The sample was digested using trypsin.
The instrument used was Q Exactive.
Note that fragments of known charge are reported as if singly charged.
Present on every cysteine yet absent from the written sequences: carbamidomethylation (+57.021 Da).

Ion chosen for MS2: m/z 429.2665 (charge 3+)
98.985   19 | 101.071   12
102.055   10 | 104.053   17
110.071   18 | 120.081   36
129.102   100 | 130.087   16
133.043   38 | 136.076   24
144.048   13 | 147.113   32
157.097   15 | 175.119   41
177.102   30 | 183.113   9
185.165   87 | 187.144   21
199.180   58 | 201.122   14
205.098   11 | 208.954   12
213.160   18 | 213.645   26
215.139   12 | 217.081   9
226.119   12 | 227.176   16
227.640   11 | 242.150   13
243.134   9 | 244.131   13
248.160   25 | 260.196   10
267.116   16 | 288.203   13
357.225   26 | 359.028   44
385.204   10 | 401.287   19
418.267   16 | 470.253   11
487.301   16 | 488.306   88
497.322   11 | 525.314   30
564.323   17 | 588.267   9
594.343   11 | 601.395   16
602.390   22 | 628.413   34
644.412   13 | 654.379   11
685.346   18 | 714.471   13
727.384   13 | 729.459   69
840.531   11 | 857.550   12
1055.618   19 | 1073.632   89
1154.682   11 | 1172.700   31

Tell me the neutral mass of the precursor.
A neutral mass of 1284.778 Da follows from (m/z − 1.00728) × 3.

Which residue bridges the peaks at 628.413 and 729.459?
Observed difference: 101.046. Matching residue: threonine (T). Residue mass: 101.048.

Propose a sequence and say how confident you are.
IVTDKTNILLR (99%)

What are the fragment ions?
175.12 y(1)+; 288.20 y(2)+; 401.29 y(3)+; 628.41 y(5)+; 729.46 y(6)+; 857.55 y(7)+; 1073.63 y(9)+; 1172.70 y(10)+; 213.16 b(2)+; 840.53 y(7)-NH3+; 1055.62 y(9)-H2O+; 1154.68 y(10)-H2O+; 185.17 a(2)+